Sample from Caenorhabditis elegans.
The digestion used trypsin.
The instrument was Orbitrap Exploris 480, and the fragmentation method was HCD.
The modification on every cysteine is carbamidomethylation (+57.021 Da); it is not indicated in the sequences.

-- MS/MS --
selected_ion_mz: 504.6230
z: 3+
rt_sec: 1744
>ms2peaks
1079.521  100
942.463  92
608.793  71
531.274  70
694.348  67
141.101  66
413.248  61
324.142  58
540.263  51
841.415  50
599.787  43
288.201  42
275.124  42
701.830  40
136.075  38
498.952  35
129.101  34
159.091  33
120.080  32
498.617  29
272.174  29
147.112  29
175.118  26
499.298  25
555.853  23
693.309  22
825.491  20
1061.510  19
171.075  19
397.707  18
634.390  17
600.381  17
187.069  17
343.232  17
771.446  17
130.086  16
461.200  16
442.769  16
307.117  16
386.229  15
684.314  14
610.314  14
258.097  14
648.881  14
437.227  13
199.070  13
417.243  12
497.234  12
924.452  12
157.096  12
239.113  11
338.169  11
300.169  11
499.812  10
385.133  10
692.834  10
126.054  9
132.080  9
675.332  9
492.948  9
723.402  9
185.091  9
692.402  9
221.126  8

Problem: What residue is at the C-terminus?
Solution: Lysine (K).

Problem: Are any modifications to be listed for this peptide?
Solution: Nope.

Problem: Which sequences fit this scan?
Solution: QSGELLLHYKPVK
Est. probability: 0.99

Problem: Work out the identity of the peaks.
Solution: 136.075 (imm Y) | 498.952 (prec-17^3) | 129.101 (y1-18) | 498.617 (prec-18^3) | 147.112 (y1) | 555.853 (y9^2) | 634.390 (y5) | 343.232 (y3) | 771.446 (y6) | 130.086 (y1-17) | 442.769 (y7^2) | 386.229 (y6^2) | 610.314 (b6-18) | 648.881 (y11^2) | 199.070 (b2-17) | 497.234 (b5-18) | 385.133 (b4-17) | 723.402 (b7-18) | 692.402 (y12^2)

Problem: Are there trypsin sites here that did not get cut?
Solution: Zero.

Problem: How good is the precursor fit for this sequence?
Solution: That is an error of -2.4 ppm, since the calculated m/z is 504.6242.